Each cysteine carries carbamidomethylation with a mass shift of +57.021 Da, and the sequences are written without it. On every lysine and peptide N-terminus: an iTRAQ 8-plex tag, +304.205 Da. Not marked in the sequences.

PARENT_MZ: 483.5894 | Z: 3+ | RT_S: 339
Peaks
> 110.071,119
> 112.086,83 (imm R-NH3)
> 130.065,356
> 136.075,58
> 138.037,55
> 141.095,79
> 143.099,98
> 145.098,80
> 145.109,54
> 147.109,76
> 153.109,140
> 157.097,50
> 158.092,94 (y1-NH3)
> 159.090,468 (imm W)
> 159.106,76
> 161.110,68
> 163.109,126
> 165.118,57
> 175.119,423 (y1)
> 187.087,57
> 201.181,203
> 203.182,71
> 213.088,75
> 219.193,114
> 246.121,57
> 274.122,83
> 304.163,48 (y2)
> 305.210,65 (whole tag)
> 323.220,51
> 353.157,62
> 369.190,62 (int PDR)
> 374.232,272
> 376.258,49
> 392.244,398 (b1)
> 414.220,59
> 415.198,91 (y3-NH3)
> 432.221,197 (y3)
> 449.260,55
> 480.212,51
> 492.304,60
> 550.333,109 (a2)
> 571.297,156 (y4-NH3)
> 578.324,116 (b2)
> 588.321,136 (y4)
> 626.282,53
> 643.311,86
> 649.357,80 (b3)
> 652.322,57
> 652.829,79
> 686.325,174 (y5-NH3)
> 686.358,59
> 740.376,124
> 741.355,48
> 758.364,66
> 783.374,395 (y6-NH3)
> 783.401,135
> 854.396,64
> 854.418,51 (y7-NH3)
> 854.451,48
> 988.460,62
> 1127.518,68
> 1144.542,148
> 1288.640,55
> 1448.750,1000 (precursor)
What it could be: {"SWAPDRQER": "99%"}
Formula: C55[13C]7H97N20[15N]O19; Error: -0.8 ppm; Explained intensity: 51%; Backbone bonds with an ion: 7 of 8; From protein: Catalase (Ahy_A08g037744, A0A445BRP0); Protein positions: 436-444

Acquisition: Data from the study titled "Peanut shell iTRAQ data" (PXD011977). The sample was obtained from Arachis hypogaea. Sample details: run type: fraction series; material: shell; extract: high-pH reversed-phase peptide fraction; itraq channels: mixed treatment conditions. The protease used was trypsin. Source instrument: TripleTOF 5600.